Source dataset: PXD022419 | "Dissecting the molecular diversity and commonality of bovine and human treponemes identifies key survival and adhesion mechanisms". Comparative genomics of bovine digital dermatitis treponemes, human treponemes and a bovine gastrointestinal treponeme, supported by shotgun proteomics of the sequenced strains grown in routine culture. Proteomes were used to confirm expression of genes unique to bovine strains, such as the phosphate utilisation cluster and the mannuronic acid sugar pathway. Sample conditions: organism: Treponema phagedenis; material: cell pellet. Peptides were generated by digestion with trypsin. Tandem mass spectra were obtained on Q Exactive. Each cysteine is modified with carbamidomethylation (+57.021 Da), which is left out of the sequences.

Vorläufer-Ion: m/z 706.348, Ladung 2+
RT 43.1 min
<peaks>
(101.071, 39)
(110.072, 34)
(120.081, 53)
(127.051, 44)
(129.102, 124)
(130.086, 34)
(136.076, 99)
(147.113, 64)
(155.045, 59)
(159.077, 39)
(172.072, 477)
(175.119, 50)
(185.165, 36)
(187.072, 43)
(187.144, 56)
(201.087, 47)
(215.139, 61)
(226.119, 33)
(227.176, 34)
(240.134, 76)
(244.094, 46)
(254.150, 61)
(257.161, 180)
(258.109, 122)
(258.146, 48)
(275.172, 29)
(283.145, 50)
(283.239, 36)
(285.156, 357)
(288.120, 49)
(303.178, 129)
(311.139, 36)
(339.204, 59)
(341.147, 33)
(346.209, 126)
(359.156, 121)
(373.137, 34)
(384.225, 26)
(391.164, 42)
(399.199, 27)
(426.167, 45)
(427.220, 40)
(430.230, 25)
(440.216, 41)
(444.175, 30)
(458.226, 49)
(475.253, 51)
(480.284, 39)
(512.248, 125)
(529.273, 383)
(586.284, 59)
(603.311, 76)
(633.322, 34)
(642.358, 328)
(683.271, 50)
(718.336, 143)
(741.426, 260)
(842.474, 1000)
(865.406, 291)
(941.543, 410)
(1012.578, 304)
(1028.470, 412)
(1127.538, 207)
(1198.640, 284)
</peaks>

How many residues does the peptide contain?
Peptide length = 12 residues.

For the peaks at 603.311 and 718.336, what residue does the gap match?
The gap is 115.025, which matches aspartate (D), residue mass 115.027.

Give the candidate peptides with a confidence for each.
GNIVYFDQEAQK
Confidence: confident, 99%

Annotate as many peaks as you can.
147.113: y1; 275.172: y2; 346.209: y3; 475.253: y4; 603.311: y5; 718.336: y6; 865.406: y7; 1028.470: y8; 1127.538: y9; 172.072: b2; 285.156: b3; 384.225: b4; 129.102: y1-H2O; 130.086: y1-NH3; 258.146: y2-NH3; 458.226: y4-NH3; 586.284: y5-NH3; 155.045: b2-NH3; 529.273: b5-H2O; 257.161: a3; 201.087: int(EA); 244.094: int(DQ); 258.109: int(QE); 283.145: int(YF-CO); 311.139: int(YF); 373.137: int(DQE); 391.164: int(FDQ); 426.167: int(YFD); 444.175: int(DQEA); 101.071: imm Q; 120.081: imm F; 136.076: imm Y
Further peaks fit a co-eluting peptide: LTGEAVTVLPEQR (2+), giving 175.119: y1; 215.139: b2; 303.178: y2; 642.358: y5; 741.426: y6; 842.474: y7; 941.543: y8; 1012.578: y9; 1198.640: y11